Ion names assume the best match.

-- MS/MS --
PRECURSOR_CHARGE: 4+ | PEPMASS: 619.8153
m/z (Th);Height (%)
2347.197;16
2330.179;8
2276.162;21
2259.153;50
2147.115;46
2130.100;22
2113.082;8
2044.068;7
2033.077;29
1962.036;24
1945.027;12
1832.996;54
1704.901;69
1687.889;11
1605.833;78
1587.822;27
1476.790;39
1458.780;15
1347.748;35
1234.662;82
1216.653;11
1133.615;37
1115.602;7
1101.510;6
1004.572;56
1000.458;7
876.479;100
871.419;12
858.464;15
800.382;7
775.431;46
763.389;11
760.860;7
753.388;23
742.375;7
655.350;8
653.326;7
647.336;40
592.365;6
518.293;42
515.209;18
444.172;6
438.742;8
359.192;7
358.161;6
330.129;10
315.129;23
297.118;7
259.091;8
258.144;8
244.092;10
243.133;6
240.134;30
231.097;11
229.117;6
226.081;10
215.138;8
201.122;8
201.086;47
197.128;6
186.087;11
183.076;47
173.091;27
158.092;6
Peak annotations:
| m/z | ion |
|---|---|
| 518.293 | y4 |
| 647.336 | y5 |
| 775.431 | y6 |
| 876.479 | y7 |
| 438.742 | y7(2+) |
| 1004.572 | y8 |
| 1133.615 | y9 |
| 1234.662 | y10 |
| 1347.748 | y11 |
| 1476.790 | y12 |
| 1605.833 | y13 |
| 1704.901 | y14 |
| 1832.996 | y15 |
| 1962.036 | y16 |
| 2033.077 | y17 |
| 2147.115 | y18 |
| 2276.162 | y19 |
| 2347.197 | y20 |
| 201.086 | b2 |
| 330.129 | b3 |
| 444.172 | b4 |
| 515.209 | b5 |
| 871.419 | b8 |
| 1000.458 | b9 |
| 243.133 | y2-18 |
| 858.464 | y7-18 |
| 1115.602 | y9-18 |
| 1216.653 | y10-18 |
| 1458.780 | y12-18 |
| 1587.822 | y13-18 |
| 1687.889 | y14-17 |
| 1945.027 | y16-17 |
| 2130.100 | y18-17 |
| 2259.153 | y19-17 |
| 2330.179 | y20-17 |
| 183.076 | b2-18 |
| 173.091 | a2 |
| 158.092 | int(NA-28) |
| 186.087 | int(NA) |
| 197.128 | int(IT-18) |
| 201.122 | int(VE-28) |
| 215.138 | int(IT) |
| 226.081 | int(EN-18) |
| 229.117 | int(VE) |
| 231.097 | int(TE) |
| 240.134 | int(EK-18) |
| 244.092 | int(EN) |
| 258.144 | int(EK) |
| 259.091 | int(EE) |
| 297.118 | int(AEN-18) |
| 315.129 | int(AEN) |
| 358.161 | int(VEE) |
| 359.192 | int(TEK) |
Rank 1: (ac)-SAENAEKVEEITEKTKETREL [99%]
Mods: acetylation on the N-terminus
Chemical formula: C103H174N28O42
Theoretical neutral mass: 2475.2340 Da
Precursor mass error: -0.8 ppm
Matched intensity: 93%
Order not shown by the fragments: T18-L21

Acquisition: This one is from Caenorhabditis elegans. The sample: strain: syp-4::ha(ie29); gfp::cosa-1(meIs8); genotype: HA-tagged SYP-4, GFP-tagged COSA-1; material: meiotic nuclei from germline; time: young adult (48 hours after L1); medium: peptone-enriched nematode growth medium with E. coli OP50; treatment: bait: anti-HA antibody (SYP-4::HA); extract: anti-HA immunoprecipitation, in-gel digestion. Peptides were generated by digestion with chymotrypsin.